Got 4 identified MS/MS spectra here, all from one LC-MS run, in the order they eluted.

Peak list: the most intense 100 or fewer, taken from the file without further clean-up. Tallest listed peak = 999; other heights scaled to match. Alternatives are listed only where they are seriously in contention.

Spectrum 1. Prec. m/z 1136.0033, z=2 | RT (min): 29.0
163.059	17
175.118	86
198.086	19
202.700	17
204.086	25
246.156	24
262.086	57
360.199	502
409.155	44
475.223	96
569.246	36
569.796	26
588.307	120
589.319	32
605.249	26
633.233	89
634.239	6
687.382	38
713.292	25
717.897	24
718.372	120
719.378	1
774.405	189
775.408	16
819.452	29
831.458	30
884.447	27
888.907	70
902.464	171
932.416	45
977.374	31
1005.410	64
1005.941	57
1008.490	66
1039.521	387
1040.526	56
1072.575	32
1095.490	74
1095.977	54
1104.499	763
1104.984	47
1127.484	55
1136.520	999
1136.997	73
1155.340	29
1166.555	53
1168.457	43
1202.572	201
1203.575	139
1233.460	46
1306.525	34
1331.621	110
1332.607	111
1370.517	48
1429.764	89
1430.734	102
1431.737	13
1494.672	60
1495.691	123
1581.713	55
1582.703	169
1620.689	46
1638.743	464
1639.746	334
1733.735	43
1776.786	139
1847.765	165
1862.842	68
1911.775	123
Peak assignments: 175.118 -> y1 +R | 246.156 -> y2 +A | 360.199 -> y3 +N | 475.223 -> y4 +D | 588.307 -> y5 +I | 687.382 -> y6 +V | 774.405 -> y7 +S | 902.464 -> y8 +Q | 1039.521 -> y9 +H | 1202.572 -> y10 +Y | 1331.621 -> y11 +E | 1494.672 -> y12 +Y | 1581.713 -> y13 +S | 1638.743 -> y14 +G | 1862.842 -> y16 +SH | 262.086 -> b2 +M[Oxidation]N | 409.155 -> b3 +F | 633.233 -> b5 +SH | 1911.775 -> b16 | 884.447 -> y8-H2O | 198.086 -> b2-CH4SO | 569.246 -> b5-CH4SO | 713.292 -> b7-CH4SO | 1168.457 -> b10-CH4SO | 605.249 -> a5 | 1127.484 -> precursor-NH3²⁺ | 634.239 -> b5 13C | 775.408 -> y7 13C | 1040.526 -> y9 13C | 1203.575 -> y10 13C | 1639.746 -> y14 13C
Top hit: M[Oxidation]NFSHGSYEYHQSVIDNAR 0.99
Order taken from the database: M1-N2, S4-H5

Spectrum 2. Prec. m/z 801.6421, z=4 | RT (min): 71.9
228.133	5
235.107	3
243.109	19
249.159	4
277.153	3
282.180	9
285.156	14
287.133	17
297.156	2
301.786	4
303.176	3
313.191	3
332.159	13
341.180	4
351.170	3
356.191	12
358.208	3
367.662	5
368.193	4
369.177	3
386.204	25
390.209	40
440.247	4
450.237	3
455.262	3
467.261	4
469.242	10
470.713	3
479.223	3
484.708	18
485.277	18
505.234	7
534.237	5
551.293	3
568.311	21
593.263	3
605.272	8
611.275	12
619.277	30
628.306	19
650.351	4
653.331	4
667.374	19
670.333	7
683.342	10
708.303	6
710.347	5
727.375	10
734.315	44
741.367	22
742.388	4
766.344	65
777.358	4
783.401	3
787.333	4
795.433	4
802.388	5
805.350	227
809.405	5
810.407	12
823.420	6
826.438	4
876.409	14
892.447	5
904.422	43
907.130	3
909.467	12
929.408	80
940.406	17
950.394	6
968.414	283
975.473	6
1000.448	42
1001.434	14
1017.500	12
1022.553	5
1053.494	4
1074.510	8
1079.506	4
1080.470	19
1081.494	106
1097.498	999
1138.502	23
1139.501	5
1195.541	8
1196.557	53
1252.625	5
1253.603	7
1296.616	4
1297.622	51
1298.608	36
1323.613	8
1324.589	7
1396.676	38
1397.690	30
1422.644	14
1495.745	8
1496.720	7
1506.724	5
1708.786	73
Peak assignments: 303.176 -> y2 +QR | 390.209 -> y3 +S | 505.234 -> y4 +D | 619.277 -> y5 +N | 766.344 -> y6 +F | 929.408 -> y7 +Y | 1000.448 -> y8 +A | 1097.498 -> y9 +P | 1196.557 -> y10 +V | 1297.622 -> y11 +T | 1396.676 -> y12 +V | 1495.745 -> y13 +V | 534.237 -> b4 | 605.272 -> b5 +A | 734.315 -> b6 +E | 367.662 -> b6²⁺ | 805.350 -> b7 +A | 968.414 -> b8 +Y | 484.708 -> b8²⁺ | 1081.494 -> b9 +L | 1138.502 -> b10 +G | 1195.541 -> b11 +G | 1323.613 -> b12 +Q | 1422.644 -> b13 +V | 1708.786 -> b16 +TNA | 904.422 -> b17²⁺ +V | 1079.506 -> y9-H2O | 1080.470 -> y9-NH3 | 1053.494 -> y20-NH3²⁺ | 787.333 -> b7-H2O | 950.394 -> b8-H2O | 1017.500 -> b9-CH4SO | 1074.510 -> b10-CH4SO | 1506.724 -> b28-NH3²⁺ | 777.358 -> a7 | 228.133 -> int. QV | 235.107 -> int. AY | 243.109 -> int. GGQ | 249.159 -> int. YL-CO | 277.153 -> int. YL | 285.156 -> int. GQV | 287.133 -> int. TNA | 332.159 -> int. PAY | 356.191 -> int. LGGQ | 386.204 -> int. GQVT | 1139.501 -> b10 13C | 1397.690 -> y12 13C
Top hit: M[Oxidation]RETAEAYLGGQVTNAVVTVPAYFNDSQR 0.99
Order taken from the database: M1-T4, T14-A16, Q28-R29

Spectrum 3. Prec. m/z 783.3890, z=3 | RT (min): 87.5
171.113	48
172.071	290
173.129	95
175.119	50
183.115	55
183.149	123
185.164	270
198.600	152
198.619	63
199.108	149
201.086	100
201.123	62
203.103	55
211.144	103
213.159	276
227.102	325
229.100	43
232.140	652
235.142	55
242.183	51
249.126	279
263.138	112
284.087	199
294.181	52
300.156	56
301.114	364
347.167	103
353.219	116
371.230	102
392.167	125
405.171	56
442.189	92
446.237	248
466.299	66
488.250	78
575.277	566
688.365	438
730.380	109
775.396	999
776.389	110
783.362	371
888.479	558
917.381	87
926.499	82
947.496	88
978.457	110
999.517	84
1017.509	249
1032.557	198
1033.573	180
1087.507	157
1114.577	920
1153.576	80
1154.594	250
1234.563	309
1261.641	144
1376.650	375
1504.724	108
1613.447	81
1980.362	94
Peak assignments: 175.119 -> y1 +R | 232.140 -> y2 +G | 347.167 -> y3 +D | 446.237 -> y4 +V | 575.277 -> y5 +E | 688.365 -> y6 +I | 775.396 -> y7 +S | 888.479 -> y8 +L | 1017.509 -> y9 +E | 1114.577 -> y10 +P | 1261.641 -> y11 +F | 1376.650 -> y12 +D | 172.071 -> b2 +GN | 301.114 -> b3 +E | 1087.507 -> b10 | 1234.563 -> b11 +F | 999.517 -> y9-H2O | 284.087 -> b3-NH3 | 173.129 -> int. LS-CO | 185.164 -> int. VL-CO | 199.108 -> int. PE-CO | 201.086 -> int. AE | 201.123 -> int. LS | 213.159 -> int. VL | 227.102 -> int. PE | 300.156 -> int. AEV | 488.250 -> int. KDFP
Top hit: GNEMAEVLKDFPELSIEVDGR 0.99
Order taken from the database: G1-N2, M4-K9

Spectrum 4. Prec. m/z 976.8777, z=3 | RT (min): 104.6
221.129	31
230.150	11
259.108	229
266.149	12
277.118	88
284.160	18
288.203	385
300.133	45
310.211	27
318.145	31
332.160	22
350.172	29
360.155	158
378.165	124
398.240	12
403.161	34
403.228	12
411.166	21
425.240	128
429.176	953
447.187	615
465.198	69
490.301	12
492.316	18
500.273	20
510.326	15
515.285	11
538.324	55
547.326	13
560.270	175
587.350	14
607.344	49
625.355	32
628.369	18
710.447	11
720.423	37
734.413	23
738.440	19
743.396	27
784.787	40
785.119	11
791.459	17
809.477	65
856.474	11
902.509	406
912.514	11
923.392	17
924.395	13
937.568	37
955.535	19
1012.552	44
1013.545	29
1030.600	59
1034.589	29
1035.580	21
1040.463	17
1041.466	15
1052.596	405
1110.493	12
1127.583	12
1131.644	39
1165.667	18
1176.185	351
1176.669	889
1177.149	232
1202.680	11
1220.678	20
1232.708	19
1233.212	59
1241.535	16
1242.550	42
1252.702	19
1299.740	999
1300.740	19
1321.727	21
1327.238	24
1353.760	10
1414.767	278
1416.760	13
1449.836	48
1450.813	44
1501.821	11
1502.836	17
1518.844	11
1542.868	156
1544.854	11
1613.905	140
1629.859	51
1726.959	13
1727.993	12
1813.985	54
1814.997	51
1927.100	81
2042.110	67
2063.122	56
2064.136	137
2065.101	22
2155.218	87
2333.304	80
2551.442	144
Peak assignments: 288.203 -> y2 +LR | 403.228 -> y3 +D | 587.350 -> y5 +LA | 734.413 -> y6 +F | 902.509 -> y8 +PA | 1030.600 -> y9 +K | 1131.644 -> y10 +T | 1202.680 -> y11 +A | 1299.740 -> y12 +P | 1414.767 -> y13 +D | 1542.868 -> y14 +K | 1613.905 -> y15 +A | 1726.959 -> y16 +L | 1813.985 -> y17 +S | 1927.100 -> y18 +L | 2042.110 -> y19 +D | 2155.218 -> y20 +L | 1176.185 -> y22²⁺ +PV | 1232.708 -> y23²⁺ +I | 2551.442 -> y24 +S | 277.118 -> b2 +[Acetyl]-SF | 378.165 -> b3 +T | 465.198 -> b4 +S | 1629.859 -> b15 | 955.535 -> y18-NH3²⁺ | 1012.552 -> y19-H2O²⁺ | 2333.304 -> y22-H2O | 259.108 -> b2-H2O | 360.155 -> b3-H2O | 447.187 -> b4-H2O | 560.270 -> b5-H2O | 350.172 -> a3 | 230.150 -> int. TK | 310.211 -> int. IPV | 398.240 -> int. PATK | 425.240 -> int. PVLD | 538.324 -> int. PVLDL | 625.355 -> int. PVLDLS | 1300.740 -> y12 13C | 1814.997 -> y17 13C
Top hit: [Acetyl]-SFTSIPVLDLSLAKDPATKPAFLADLR 0.99
Order taken from the database: S1-F2, P6-V7, P20-A21, L23-A24, L26-R27

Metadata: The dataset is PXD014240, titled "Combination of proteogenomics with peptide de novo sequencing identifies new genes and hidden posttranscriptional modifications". Origin (species): Sordaria macrospora. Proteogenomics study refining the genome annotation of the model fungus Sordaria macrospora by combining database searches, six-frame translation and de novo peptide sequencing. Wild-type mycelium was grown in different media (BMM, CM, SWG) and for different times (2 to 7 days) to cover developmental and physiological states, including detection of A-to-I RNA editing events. The sample: strain: R19027 (wild type); genotype: wild type; genome: PRJNA391581; material: mycelium; time: 7 days; medium: BMM liquid medium; method: trypsin digestion, pH 8. The protein sample was treated with trypsin for digestion.